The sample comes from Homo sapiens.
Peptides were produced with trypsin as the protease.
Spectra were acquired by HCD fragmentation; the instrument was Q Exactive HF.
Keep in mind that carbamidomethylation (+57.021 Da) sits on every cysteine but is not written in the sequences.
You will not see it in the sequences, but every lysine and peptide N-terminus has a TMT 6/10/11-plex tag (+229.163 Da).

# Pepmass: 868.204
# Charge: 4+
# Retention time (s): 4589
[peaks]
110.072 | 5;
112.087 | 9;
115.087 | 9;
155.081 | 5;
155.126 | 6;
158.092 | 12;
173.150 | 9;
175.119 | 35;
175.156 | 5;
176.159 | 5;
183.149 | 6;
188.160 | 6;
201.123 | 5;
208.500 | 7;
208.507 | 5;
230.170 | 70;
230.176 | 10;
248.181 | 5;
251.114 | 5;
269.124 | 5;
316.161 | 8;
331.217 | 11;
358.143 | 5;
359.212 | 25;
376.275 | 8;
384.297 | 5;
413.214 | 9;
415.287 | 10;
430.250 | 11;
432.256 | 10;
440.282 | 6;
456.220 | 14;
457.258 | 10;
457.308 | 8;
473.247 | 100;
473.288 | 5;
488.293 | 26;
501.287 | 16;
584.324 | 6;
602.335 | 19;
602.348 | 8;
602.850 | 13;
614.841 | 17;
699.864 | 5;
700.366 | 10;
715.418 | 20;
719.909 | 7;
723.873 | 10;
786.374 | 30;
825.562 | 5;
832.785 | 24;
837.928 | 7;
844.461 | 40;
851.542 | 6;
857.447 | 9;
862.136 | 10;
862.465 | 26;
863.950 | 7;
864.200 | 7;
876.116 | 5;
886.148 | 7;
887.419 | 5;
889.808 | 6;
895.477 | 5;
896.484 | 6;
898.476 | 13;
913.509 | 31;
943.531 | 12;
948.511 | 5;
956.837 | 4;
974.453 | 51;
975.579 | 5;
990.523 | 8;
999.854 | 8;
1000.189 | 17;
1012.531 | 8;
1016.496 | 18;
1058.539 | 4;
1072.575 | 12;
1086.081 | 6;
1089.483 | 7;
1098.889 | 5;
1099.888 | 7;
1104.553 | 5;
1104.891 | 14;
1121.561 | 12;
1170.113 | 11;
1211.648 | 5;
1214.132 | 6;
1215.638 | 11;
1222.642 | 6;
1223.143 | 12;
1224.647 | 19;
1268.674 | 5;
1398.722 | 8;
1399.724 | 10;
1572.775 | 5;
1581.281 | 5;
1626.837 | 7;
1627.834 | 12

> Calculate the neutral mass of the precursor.
Neutral mass = 4 × (m/z − 1.00728) = 3468.787 Da.

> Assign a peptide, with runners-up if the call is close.
EAATLEVERPLPMEVEKN[Deamidated]STPSEPGSGR
Confidence in the match: near certain, 99%

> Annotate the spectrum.
112.087 [imm. R-NH3]; 155.081 [int PG]; 158.092 [y1-NH3+]; 175.119 [y1+]; 230.170 [tag ion]; 331.217 [a1+]; 358.143 [int PME]; 359.212 [b1+]; 430.250 [b2+]; 456.220 [y5-NH3+]; 473.247 [y5+]; 473.288 [a3+]; 501.287 [b3+]; 584.324 [b4-H2O+]; 602.335 [b4+]; 614.841 [b9++]; 715.418 [b5+]; 719.909 [b11++]; 723.873 [y12++]; 786.374 [y8+]; 832.785 [b18+++]; 837.928 [y14++]; 844.461 [b6+]; 863.950 [prec-NH3++++]; 864.200 [prec-NH3++++ iso1]; 876.116 [y22+++]; 887.419 [y9+]; 895.477 [b20+++]; 898.476 [b14++]; 943.531 [b7+]; 956.837 [b22+++]; 974.453 [y10+]; 999.854 [b23+++]; 1000.189 [b23+++ iso1]; 1012.531 [b16++]; 1016.496 [y17++]; 1072.575 [b8+]; 1089.483 [y11+]; 1121.561 [y19++]; 1211.648 [b9-NH3+]

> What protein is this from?
Hepatoma-derived growth factor (HDGF, P51858), residues 181 to 208.

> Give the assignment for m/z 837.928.
The peak at m/z 837.928 is assigned to y14++, which represents the last 14 residues (VEKNSTPSEPGSGR), charge 2+.

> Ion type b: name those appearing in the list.
b1, b2, b3, b4, b5, b6, b7, b8, b9, b11, b14, b16, b18, b20, b22 and b23.

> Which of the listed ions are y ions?
y1, y5, y8, y9, y10, y11, y12, y14, y17, y19 and y22.